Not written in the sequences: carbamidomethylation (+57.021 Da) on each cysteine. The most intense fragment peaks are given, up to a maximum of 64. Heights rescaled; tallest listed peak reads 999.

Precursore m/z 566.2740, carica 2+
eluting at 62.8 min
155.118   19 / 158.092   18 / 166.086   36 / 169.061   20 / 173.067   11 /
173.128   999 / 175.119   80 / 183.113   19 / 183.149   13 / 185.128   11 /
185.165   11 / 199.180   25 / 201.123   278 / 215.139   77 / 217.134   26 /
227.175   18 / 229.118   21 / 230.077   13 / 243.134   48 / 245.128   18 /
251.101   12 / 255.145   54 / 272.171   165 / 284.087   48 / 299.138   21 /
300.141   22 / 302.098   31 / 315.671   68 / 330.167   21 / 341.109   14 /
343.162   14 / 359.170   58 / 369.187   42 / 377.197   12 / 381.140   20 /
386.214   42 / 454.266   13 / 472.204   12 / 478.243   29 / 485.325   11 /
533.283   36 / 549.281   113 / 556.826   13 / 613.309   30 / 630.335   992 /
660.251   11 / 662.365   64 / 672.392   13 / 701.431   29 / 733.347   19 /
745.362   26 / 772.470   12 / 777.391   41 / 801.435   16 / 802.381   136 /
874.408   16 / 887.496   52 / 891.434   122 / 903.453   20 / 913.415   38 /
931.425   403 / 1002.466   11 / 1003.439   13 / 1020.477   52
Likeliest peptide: TVEGDPFNPR, probability 0.99
PTMs: none | Theoretical neutral mass: 1130.5356 Da | Error: -1.9 ppm | Share of listed intensity explained: 77% | Protein's organism: Ruegeria pomeroyi | Stretches of unproven order: T1-V2
Ion assignments:
m/z 158.092: y1-17
m/z 173.128: a2
m/z 175.119: y1
m/z 183.113: b2-18
m/z 201.123: b2
m/z 217.134: int. PF-28
m/z 229.118: int. VE
m/z 245.128: int. PF
m/z 255.145: y2-17
m/z 272.171: y2
m/z 284.087: int. EGD-18
m/z 302.098: int. EGD
m/z 315.671: y5^2
m/z 330.167: b3
m/z 359.170: int. PFN
m/z 369.187: y3-17
m/z 386.214: y3
m/z 533.283: y4
m/z 613.309: y5-17
m/z 630.335: y5
m/z 745.362: y6
m/z 802.381: y7
m/z 913.415: y8-18
m/z 931.425: y8

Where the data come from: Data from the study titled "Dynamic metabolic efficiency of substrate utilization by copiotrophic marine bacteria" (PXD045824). Species in the dataset: Alteromonas macleodii and Ruegeria pomeroyi DSS-3. Cleavage enzyme: trypsin. Run on Orbitrap Fusion.